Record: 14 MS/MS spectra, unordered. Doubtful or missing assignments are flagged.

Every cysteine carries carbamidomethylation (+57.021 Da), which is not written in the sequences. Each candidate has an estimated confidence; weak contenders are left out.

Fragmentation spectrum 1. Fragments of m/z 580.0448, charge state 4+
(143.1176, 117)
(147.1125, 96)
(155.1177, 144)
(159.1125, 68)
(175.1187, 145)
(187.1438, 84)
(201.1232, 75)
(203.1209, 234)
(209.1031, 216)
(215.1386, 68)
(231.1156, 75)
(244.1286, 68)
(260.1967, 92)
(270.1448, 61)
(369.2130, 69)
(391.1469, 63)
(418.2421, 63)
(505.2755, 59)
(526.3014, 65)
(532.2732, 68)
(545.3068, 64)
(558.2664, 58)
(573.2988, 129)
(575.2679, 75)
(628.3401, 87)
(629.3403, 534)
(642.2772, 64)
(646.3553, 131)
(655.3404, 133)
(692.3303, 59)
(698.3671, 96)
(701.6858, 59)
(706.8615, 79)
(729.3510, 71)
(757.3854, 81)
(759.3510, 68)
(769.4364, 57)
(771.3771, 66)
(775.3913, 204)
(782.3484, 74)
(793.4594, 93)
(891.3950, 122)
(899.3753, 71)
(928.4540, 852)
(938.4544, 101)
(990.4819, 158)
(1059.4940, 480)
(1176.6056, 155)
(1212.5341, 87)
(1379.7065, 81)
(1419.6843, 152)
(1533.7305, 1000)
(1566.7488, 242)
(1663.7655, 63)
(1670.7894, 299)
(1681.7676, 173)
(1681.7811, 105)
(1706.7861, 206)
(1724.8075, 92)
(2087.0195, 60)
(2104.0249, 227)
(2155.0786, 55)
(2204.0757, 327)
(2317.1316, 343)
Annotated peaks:
m/z 175.12: y1 +R
m/z 418.24: y3 +KD
m/z 646.36: y5 +EV
m/z 775.39: y6 +E
m/z 938.45: y7 +Y
m/z 1212.53: y9 +NC
m/z 642.28: y10 2+ +A
m/z 701.69: y17 3+
m/z 2204.08: y18 +T
m/z 215.14: b2 +LT
m/z 793.46: b7
m/z 369.21: b10 3+ +LQA
m/z 1379.71: b12 +NC
m/z 628.34: y5-H2O
m/z 757.39: y6-H2O
m/z 187.14: a2
Interpretation: LTGIK(me)HELQANCYEEVKDR
Confidence: medium
Not ruled out: LTGIKHE(me)LQANCYEEVKDR [very low]
The peaks do not settle the modification site.

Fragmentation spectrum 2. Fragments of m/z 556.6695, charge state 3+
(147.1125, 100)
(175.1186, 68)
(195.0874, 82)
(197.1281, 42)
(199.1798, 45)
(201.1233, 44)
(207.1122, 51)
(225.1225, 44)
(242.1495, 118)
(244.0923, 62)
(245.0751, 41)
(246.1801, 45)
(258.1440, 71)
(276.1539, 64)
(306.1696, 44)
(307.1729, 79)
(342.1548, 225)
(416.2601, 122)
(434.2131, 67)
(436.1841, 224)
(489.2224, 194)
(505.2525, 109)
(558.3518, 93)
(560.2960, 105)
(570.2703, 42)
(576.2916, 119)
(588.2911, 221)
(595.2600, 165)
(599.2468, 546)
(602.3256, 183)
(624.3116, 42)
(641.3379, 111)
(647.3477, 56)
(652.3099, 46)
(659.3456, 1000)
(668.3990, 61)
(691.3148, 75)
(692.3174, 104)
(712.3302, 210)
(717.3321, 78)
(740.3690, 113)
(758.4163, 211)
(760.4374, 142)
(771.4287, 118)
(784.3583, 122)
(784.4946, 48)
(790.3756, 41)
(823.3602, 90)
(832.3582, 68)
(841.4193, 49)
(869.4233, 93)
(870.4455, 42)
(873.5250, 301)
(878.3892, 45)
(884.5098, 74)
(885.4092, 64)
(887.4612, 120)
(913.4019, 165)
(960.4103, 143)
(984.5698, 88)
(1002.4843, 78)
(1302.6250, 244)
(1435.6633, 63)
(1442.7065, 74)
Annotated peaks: none
Interpretation: unknown

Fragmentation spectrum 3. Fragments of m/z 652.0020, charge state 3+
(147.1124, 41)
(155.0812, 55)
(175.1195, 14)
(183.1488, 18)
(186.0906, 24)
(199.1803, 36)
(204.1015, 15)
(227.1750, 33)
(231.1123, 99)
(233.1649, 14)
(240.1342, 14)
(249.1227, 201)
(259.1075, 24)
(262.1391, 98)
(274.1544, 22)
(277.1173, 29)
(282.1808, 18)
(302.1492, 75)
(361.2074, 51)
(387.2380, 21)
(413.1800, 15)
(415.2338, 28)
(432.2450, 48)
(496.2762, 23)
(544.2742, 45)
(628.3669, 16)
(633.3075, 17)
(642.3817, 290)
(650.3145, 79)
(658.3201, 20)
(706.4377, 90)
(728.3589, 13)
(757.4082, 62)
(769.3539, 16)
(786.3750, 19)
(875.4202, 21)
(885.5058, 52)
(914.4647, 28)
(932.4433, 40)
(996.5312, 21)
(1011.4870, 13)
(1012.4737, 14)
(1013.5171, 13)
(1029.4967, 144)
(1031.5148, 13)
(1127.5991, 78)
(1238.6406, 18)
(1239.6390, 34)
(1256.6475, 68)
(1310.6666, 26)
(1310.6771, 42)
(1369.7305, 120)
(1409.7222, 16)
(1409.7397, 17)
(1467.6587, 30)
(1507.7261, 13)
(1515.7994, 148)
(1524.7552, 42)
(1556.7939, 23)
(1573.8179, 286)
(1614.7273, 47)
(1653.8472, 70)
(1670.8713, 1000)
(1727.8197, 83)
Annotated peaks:
m/z 147.11: y1 +K
m/z 633.31: y13 2+
m/z 1467.66: y15 +SD
m/z 1614.73: y16 +F
m/z 1727.82: y17 +L
m/z 227.18: b2 +LL
m/z 199.18: a2
Interpretation: LLLFSDGNSQGATPAAIEK + a sodium ion in place of a proton (+21.982 Da) (site open)
Confidence: very low

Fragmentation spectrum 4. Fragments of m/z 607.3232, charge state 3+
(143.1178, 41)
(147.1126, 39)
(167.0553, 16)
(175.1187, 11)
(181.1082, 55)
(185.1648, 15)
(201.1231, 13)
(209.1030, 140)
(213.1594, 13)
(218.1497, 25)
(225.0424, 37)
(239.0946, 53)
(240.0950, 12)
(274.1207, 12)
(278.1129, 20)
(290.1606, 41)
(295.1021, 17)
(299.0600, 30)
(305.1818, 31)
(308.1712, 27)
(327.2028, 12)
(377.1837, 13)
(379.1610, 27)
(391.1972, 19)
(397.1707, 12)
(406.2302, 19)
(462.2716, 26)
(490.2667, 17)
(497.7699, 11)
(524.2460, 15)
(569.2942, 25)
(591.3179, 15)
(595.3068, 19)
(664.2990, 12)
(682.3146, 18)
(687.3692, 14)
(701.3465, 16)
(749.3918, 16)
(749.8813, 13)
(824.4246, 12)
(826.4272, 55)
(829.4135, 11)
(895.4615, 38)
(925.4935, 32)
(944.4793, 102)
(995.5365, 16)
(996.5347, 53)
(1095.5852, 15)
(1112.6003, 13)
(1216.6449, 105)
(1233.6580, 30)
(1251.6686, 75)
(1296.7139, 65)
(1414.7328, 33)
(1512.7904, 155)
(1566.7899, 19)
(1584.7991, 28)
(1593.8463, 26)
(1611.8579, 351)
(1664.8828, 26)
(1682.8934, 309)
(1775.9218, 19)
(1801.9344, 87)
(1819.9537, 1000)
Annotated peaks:
m/z 147.11: y1 +K
m/z 218.15: y2 +A
m/z 305.18: y3 +S
m/z 406.23: y4 +T
m/z 569.29: y5 +Y
m/z 1296.71: y12
m/z 1512.79: y14 +SE
m/z 1611.86: y15 +V
m/z 1682.89: y16 +A
m/z 209.10: b2 +HA
m/z 308.17: b3 +V
m/z 524.25: b5 +SE
m/z 682.31: b7 +GT
m/z 1251.67: b12
m/z 1414.73: b13 +Y
m/z 201.12: y2-NH3
m/z 1593.85: y15-H2O
m/z 1664.88: y16-H2O
m/z 290.16: b3-H2O
m/z 664.30: b7-H2O
m/z 1233.66: b12-H2O
m/z 749.39: b14-H2O 2+
m/z 749.88: b14-NH3 2+
m/z 1584.80: b15-H2O
m/z 181.11: a2
m/z 1819.95: parent
m/z 143.12: K(ac) immonium
Interpretation: HAVSEGTK(ac)AVTKYTSAK
Confidence: low
Not ruled out: HAVSEGTKAVTK(ac)YTSAK [low]
The peaks do not settle the modification site.

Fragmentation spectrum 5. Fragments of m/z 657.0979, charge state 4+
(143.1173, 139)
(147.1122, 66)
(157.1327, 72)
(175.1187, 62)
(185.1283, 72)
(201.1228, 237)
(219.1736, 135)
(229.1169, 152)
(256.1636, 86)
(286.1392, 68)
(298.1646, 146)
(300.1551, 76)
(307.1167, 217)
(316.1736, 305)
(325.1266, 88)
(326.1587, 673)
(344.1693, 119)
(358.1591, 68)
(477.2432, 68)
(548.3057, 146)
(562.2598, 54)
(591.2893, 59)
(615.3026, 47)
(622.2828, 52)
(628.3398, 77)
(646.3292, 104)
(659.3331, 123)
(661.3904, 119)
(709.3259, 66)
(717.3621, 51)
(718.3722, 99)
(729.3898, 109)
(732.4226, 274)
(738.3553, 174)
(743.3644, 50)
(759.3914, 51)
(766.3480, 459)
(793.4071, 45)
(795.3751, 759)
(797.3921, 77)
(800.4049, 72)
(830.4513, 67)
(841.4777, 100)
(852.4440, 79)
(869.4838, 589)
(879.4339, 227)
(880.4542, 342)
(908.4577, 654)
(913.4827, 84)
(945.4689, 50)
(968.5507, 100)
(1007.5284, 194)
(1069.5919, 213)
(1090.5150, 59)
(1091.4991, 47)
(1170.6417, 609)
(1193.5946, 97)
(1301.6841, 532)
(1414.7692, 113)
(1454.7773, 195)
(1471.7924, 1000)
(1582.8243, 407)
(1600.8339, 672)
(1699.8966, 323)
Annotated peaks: none
Interpretation: unidentified

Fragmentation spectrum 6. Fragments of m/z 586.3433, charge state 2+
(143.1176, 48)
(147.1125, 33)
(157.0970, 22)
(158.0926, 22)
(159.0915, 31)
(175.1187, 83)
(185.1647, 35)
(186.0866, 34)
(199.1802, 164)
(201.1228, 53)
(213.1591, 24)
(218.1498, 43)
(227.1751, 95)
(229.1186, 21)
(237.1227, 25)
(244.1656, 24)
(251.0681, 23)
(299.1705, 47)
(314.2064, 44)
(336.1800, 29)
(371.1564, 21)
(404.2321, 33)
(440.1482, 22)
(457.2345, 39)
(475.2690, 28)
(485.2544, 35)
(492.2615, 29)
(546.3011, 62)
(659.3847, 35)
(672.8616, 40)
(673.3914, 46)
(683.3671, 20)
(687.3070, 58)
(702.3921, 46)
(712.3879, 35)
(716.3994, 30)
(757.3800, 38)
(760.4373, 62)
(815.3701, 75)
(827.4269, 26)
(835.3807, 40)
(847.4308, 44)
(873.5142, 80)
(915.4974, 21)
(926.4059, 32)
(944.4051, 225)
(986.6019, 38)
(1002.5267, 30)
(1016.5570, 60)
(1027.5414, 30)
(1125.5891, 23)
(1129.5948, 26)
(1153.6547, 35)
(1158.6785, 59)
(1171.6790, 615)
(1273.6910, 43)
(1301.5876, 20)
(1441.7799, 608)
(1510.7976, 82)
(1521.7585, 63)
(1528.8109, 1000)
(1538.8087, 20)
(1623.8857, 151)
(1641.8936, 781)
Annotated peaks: none
Interpretation: unknown

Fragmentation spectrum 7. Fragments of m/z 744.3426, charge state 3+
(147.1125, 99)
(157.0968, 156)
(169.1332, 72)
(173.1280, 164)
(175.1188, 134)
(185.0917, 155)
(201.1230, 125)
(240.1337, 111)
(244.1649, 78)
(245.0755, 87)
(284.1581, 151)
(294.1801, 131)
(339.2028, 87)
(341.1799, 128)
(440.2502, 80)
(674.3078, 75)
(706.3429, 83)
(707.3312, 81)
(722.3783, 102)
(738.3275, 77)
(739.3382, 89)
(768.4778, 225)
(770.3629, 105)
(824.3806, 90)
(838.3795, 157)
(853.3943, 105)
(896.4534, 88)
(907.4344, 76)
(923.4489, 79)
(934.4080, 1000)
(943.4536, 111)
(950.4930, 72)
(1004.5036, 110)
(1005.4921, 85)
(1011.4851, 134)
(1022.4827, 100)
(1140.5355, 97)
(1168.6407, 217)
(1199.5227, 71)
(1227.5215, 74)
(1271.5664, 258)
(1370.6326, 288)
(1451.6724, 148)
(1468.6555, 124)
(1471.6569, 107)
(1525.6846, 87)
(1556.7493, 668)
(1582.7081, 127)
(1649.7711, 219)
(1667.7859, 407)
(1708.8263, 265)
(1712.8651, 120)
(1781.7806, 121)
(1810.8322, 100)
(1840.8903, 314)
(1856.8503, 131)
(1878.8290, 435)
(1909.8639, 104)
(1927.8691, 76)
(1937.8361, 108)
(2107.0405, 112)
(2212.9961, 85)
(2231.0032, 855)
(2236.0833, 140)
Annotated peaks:
m/z 147.11: y1 +K
m/z 294.18: y2 +F
m/z 706.34: y6
m/z 1004.50: y10
m/z 1227.52: b10
m/z 1525.68: b14
m/z 1582.71: b15 +G
m/z 1937.84: b18 +PEE
m/z 1199.52: a10
m/z 738.33: parent-H2O 3+
m/z 2231.00: parent
Interpretation: ASFNHFDK(fo)DHGGALGPEEFK
Confidence: very low
Not ruled out: (fo)-ASFNHFDKDHGGALGPEEFK [very low]
The peaks do not settle the modification site.

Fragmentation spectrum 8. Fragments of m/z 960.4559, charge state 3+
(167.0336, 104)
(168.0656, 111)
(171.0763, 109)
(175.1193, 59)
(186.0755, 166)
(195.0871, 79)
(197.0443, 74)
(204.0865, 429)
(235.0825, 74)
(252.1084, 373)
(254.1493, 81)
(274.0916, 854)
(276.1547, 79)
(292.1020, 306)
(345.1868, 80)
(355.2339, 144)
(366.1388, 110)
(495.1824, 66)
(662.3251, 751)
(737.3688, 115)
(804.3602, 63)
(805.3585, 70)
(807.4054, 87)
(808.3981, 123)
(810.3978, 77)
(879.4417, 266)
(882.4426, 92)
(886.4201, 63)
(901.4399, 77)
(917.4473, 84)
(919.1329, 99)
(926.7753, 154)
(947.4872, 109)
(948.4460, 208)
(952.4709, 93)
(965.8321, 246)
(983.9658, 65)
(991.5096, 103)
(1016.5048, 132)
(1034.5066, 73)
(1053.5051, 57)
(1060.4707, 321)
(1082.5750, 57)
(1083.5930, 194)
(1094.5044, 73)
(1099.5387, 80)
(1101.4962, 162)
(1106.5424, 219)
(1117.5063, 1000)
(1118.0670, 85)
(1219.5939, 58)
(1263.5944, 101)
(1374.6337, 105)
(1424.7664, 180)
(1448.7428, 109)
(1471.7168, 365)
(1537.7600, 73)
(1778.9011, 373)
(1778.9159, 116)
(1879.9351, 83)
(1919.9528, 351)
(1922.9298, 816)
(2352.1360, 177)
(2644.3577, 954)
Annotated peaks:
m/z 276.15: y2 +EK
m/z 737.37: y7
m/z 808.40: y8 +A
m/z 807.41: b6
m/z 991.51: b8 +AL
m/z 1106.54: b9 +D
m/z 805.36: y15-NH3 2+
m/z 254.15: b2-H2O
Interpretation: EK(me)LCYVALDFEQEMAMVASSSSLEK
Confidence: very low
Not ruled out: E(me)KLCYVALDFEQEMAMVASSSSLEK [very low]
The peaks do not settle the modification site.

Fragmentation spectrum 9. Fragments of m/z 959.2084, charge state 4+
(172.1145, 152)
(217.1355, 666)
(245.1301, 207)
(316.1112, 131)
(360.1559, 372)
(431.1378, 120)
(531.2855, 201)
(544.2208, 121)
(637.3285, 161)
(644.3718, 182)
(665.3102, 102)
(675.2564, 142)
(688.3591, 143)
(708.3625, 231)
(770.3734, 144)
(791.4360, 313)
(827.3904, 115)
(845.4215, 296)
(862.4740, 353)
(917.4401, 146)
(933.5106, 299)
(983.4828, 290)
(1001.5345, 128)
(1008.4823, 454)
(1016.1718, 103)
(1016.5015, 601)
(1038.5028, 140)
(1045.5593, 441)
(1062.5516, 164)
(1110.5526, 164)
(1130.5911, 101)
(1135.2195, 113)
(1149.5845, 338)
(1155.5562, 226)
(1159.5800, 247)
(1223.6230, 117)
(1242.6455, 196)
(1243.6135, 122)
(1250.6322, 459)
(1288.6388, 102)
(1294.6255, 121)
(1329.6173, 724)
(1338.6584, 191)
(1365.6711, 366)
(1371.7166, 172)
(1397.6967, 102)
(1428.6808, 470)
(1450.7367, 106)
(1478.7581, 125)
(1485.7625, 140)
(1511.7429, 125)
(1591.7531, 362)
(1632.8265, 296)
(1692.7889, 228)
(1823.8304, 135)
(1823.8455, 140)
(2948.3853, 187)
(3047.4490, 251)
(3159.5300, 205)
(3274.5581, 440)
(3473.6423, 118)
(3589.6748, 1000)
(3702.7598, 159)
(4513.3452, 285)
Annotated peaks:
m/z 637.33: y6
m/z 708.36: y7 +A
m/z 845.42: y8 +H
m/z 1008.48: y9 +Y
m/z 1155.56: y10 +F
m/z 1329.62: y12 +SS
m/z 665.31: y12 2+
m/z 1428.68: y13 +V
m/z 1591.75: y14 +Y
m/z 1692.79: y15 +T
m/z 1823.85: y16 +M
m/z 3159.53: y28
m/z 3274.56: y29 +D
m/z 1135.22: y30 3+ +E
m/z 3589.67: y32 +DA
m/z 3702.76: y33 +L
m/z 245.13: b2 +ML
m/z 360.16: b3 +D
m/z 675.26: b6 +AED
m/z 217.14: a2
m/z 316.11: int. DAE
m/z 431.14: int. DAED
Interpretation: MLDAEDIVNTARPDEK(fo)AIMTYVSSFYHAFSGAQK
Confidence: fairly high
Modifications: formylation on K16
Cleavages seen: 16 of 33

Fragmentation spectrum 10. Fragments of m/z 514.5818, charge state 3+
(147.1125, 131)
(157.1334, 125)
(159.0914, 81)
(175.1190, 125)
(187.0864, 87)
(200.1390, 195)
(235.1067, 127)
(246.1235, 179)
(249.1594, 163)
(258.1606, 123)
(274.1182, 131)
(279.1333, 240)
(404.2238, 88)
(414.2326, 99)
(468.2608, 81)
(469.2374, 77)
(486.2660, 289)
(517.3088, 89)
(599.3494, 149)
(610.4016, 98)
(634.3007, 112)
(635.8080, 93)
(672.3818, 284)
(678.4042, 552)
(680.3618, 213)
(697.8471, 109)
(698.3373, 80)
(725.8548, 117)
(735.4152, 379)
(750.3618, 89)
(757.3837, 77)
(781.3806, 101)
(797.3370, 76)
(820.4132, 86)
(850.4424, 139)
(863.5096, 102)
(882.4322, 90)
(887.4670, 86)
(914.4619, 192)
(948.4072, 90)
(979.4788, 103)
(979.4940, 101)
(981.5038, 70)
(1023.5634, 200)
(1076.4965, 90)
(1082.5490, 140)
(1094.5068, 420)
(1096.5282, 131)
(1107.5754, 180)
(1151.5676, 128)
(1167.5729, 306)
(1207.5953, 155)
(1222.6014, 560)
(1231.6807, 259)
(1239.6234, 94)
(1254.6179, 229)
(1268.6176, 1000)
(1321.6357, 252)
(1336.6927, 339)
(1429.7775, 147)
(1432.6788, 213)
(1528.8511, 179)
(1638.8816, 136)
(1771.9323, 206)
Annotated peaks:
m/z 175.12: y1 +R
m/z 404.22: y3 +TQ
m/z 517.31: y4 +I
m/z 1096.53: y10
m/z 1167.57: y11 +A
m/z 1268.62: y12 +T
m/z 274.12: b2 +SW
m/z 246.12: a2
m/z 159.09: W immonium
Interpretation: SWTAADTAAQITQR with a sodium ion in place of a proton (+21.982 Da); the site is not settled
Confidence: low

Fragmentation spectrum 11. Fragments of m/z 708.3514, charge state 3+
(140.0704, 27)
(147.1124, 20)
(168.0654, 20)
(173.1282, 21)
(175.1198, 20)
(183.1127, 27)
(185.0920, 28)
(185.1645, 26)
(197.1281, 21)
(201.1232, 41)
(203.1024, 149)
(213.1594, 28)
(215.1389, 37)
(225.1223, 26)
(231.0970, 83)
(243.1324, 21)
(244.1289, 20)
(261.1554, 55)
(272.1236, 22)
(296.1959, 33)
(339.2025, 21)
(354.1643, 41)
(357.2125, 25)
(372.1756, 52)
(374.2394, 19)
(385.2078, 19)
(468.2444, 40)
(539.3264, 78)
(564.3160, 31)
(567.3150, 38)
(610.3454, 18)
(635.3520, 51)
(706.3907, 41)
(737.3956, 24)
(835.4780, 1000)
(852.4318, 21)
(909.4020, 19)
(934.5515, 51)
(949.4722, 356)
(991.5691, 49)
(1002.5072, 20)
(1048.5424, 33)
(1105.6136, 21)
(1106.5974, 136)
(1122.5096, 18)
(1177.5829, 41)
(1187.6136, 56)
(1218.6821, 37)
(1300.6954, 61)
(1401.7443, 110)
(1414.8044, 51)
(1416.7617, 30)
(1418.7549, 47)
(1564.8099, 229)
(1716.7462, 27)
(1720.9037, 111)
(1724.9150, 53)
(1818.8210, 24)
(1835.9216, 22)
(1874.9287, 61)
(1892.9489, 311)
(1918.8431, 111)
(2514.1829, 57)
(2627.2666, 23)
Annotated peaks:
m/z 147.11: y1 +K
m/z 261.16: y2 +N
m/z 374.24: y3 +I
m/z 1187.61: y9
m/z 1300.70: y10 +L
m/z 1401.74: y11 +T
m/z 1564.81: y12 +Y
m/z 1720.90: y14 +GV
m/z 1835.92: y15 +D
m/z 1892.95: y16 +G
m/z 231.10: b2 +TE
m/z 244.13: y2-NH3
m/z 357.21: y3-NH3
m/z 852.43: y14-NH3 2+
m/z 1874.93: y16-H2O
m/z 203.10: a2
m/z 272.12: int. DGV
Interpretation: TEGDGVYTLNNEK(me)QWINK
Confidence: medium
Not ruled out: TEGDGVYTLNNE(me)KQWINK [very low]
The peaks do not settle the modification site.

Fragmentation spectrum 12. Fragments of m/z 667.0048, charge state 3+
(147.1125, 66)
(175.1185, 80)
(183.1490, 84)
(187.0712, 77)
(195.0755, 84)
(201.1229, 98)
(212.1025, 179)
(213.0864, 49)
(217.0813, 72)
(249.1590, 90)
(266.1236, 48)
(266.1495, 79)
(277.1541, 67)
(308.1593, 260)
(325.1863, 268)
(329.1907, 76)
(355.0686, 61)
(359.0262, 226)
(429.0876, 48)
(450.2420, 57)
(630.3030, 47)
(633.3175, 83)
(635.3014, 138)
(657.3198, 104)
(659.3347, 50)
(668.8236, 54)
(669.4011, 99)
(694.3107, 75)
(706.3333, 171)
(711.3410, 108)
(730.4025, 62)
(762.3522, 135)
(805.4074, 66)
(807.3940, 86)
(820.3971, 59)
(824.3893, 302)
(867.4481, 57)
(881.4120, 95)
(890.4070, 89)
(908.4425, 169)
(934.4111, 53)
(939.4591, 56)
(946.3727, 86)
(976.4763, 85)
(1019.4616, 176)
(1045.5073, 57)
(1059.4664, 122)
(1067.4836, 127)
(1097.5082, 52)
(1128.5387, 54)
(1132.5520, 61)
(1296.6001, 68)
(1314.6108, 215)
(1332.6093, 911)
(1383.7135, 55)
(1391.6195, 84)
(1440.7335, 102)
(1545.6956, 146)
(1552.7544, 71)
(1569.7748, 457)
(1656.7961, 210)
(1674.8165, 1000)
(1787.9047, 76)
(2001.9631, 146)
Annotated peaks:
m/z 633.32: y6
m/z 762.35: y7 +E
m/z 890.41: y8 +Q
m/z 1019.46: y9 +E
m/z 1132.55: y10 +I
m/z 1674.82: y15
m/z 1787.90: y16 +L
m/z 212.10: b2 +NP
m/z 325.19: b3 +L
m/z 867.45: b8
m/z 217.08: y2-H2O
m/z 1656.80: y15-H2O
m/z 195.08: b2-NH3
m/z 308.16: b3-NH3
Interpretation: NPLPSKETIEQEK(me)QAGES
Confidence: very low

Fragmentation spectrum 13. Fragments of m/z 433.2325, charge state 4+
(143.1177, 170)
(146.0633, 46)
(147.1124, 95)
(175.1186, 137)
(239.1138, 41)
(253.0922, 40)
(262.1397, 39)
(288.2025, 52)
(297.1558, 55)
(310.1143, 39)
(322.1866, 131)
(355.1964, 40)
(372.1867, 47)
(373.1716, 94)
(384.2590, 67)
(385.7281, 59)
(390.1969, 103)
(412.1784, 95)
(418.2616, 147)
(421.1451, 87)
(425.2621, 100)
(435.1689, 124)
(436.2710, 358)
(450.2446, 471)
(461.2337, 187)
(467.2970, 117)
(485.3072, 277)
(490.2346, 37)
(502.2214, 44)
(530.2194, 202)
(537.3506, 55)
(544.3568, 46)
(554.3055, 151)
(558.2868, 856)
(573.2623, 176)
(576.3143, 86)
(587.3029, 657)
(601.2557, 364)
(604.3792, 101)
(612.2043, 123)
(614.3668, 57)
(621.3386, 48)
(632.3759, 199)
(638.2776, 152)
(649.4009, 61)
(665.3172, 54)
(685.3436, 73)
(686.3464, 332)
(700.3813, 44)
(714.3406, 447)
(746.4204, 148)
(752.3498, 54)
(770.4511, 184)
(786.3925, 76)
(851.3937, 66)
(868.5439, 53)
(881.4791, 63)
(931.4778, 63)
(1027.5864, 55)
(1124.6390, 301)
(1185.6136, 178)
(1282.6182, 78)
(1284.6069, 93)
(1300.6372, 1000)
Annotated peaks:
m/z 147.11: y1 +K
m/z 390.20: y3 +NE
m/z 931.48: y8
m/z 573.26: b5
m/z 686.35: b6 +I
m/z 372.19: y3-H2O
m/z 373.17: y3-NH3
Interpretation: ASREEILAQAK(me)ENEK
Confidence: very low

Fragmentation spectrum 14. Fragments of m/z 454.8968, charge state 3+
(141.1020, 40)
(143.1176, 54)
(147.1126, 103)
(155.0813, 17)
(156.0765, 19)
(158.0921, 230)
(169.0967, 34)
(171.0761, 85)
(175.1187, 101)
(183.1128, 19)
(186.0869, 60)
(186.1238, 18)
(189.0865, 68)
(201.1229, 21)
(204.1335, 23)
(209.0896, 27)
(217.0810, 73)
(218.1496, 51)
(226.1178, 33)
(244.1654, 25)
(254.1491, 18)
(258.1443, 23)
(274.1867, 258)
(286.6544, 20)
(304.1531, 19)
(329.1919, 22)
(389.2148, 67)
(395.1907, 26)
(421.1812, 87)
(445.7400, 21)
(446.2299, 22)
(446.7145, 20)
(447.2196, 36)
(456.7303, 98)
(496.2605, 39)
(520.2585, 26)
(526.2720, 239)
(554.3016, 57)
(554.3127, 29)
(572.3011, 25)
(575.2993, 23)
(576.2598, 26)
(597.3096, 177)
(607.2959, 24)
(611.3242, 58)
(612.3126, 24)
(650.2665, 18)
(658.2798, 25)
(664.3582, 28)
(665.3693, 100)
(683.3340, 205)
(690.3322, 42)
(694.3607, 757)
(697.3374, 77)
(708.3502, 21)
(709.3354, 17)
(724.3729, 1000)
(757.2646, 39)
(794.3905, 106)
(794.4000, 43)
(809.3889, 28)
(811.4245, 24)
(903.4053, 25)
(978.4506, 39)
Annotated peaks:
m/z 147.11: y1 +K
m/z 218.15: y2 +A
m/z 575.30: y5 +DEI
m/z 690.33: y6 +D
m/z 572.30: b5
m/z 286.65: b5 2+
m/z 903.41: b8 +TDD
m/z 201.12: y2-NH3
m/z 183.11: b2-NH3
m/z 554.30: b5-H2O
Interpretation: AKK(me)DDTDDEIAK
Confidence: very low
Not ruled out: AK(me)KDDTDDEIAK [very low]
The peaks do not settle the modification site.

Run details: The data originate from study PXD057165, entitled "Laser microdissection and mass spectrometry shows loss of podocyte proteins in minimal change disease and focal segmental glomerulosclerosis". The biological source of the sample is Homo sapiens. FFPE kidney sections on PEN slides, deparaffinized; glomeruli laser-microdissected; proteins extracted by heating at 98°C in Tris/zwittergent, reduced with TCEP, alkylated with iodoacetamide, digested with trypsin/LysC; label-free LC-MS/MS on Q Exactive. Experimental condition: material: kidney glomeruli (laser-microdissected, FFPE biopsy); clinical group: membranous nephropathy. Digestion enzyme: trypsin. The instrument was Q Exactive.